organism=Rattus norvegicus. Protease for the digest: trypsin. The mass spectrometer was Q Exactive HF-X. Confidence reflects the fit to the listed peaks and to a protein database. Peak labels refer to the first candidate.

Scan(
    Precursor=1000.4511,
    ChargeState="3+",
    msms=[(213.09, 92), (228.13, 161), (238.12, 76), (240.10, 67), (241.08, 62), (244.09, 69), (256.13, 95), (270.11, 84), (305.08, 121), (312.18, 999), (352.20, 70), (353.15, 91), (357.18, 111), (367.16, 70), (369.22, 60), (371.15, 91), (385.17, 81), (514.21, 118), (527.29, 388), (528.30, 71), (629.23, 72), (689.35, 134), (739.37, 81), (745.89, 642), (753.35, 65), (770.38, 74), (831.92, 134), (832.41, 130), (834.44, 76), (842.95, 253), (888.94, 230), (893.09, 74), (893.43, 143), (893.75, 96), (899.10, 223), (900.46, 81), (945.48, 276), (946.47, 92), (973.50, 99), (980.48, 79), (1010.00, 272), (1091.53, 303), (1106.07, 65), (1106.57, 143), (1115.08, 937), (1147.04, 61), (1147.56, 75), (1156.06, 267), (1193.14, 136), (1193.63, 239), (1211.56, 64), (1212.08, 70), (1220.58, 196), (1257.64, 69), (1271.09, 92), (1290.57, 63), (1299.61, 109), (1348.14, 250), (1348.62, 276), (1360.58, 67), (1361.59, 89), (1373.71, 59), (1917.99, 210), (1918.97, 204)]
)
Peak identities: 369.22 = y3 +PPR | 527.29 = y5 +AS | 739.37 = y7 +PD | 980.48 = y10 +PGS | 689.35 = y14++ | 745.89 = y15++ +L | 831.92 = y17++ +GD | 888.94 = y18++ +N | 945.48 = y19++ +L | 1010.00 = y20++ +E | 1091.53 = y21++ +Y | 1156.06 = y22++ +E | 1220.58 = y23++ +E | 1271.09 = y24++ +T | 1299.61 = y25++ +G | 1348.14 = y26++ +P | 305.08 = b2 +(ac)-M(ox)D | 352.20 = y3-NH3 | 1147.04 = y22-H2O++ | 1147.56 = y22-NH3++ | 1211.56 = y23-H2O++ | 1212.08 = y23-NH3++ | 241.08 = b2-CH4SO | 238.12 = internal PGT-H2O | 256.13 = internal PGT | 270.11 = internal DPG | 357.18 = internal ELN | 385.17 = internal PGTE
Peptide matches:
- (ac)-M(ox)DPGTEEYELNGDLRPGSPGSPDASPPR - confident, 99%
Mods: acetylation on the N-terminus and oxidation on M1 | Chemical formula: C125H191N35O49S | Calculated monoisotopic mass: 2998.3251 Da | Precursor mass error: +2.1 ppm | Share of listed intensity explained: 43% | Protein match: Ninjurin-1 (Ninj1, P70617) | Location: 1-28 | Taxon: Rattus norvegicus | Order not fixed by the main ion series: M1-D2, G12-D13, R15-S18, P19-S21, P22-D23, A24-S25, P26-R28